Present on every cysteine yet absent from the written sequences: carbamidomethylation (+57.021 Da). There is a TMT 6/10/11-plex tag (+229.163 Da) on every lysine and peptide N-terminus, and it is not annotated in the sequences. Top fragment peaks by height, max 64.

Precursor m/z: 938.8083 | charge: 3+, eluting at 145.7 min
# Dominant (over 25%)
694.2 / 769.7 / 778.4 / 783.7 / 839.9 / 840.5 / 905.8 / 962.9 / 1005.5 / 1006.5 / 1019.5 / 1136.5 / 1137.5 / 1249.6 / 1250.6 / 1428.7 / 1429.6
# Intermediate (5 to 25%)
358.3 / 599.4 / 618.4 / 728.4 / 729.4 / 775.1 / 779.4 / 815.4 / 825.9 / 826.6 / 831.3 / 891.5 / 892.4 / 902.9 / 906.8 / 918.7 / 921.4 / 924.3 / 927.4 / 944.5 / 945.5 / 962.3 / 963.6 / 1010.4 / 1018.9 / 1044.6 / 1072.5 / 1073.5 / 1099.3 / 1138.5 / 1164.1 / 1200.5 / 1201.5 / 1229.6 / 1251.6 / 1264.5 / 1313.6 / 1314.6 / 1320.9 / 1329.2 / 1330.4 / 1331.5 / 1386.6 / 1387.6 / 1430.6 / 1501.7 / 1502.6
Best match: QLQESEQQLDHLMNICTTQLR (0.99)
Theoretical neutral mass: 2813.4003 Da
Explained intensity: 65%
Bonds covered: 17 of 20
Measured neutral mass: 2813.403 Da
Ions assigned: {"y5": 618.4, "y6 +C": 778.4, "y7 +I": 891.5, "y8 +N": 1005.5, "y9 +M": 1136.5, "y10 +L": 1249.6, "y11 +H": 1386.6, "y11^2": 694.2, "y12 +D": 1501.7, "b1 +Q": 358.3, "b3 +LQ": 599.4, "b4 +E": 728.4, "b5 +S": 815.4, "b6 +E": 944.5, "b7 +Q": 1072.5, "b8 +Q": 1200.5, "b9 +L": 1313.6, "b10 +D": 1428.7, "b11^2 +H": 783.7, "b12^2 +L": 839.9, "b13^2 +M": 905.8, "b14^2 +N": 962.9, "b15^2 +I": 1018.9, "b16^2 +C": 1099.3, "b19^2 +TTQ": 1264.5, "b20^2 +L": 1320.9, "b4 iso1": 729.4, "y6 iso1": 779.4, "y7 iso1": 892.4, "b6 iso1": 945.5, "y8 iso1": 1006.5, "b7 iso1": 1073.5, "y9 iso1": 1137.5, "b8 iso1": 1201.5, "b9 iso1": 1314.6}

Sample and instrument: Organism of origin: Homo sapiens. The sample: run type: fraction series; strain: Jurkat; material: cells; health: T-cell acute lymphoblastic leukemia cell line; time: 4 hours; tmt channels: vehicle (DMSO) x3, ALV1 1 µM, ALV2 1 µM; fraction: 6. Proteolytic enzyme: trypsin. Instrument = Orbitrap Fusion Lumos; fragmentation = CID. MS2 resolution: low (0.5 m/z tolerance).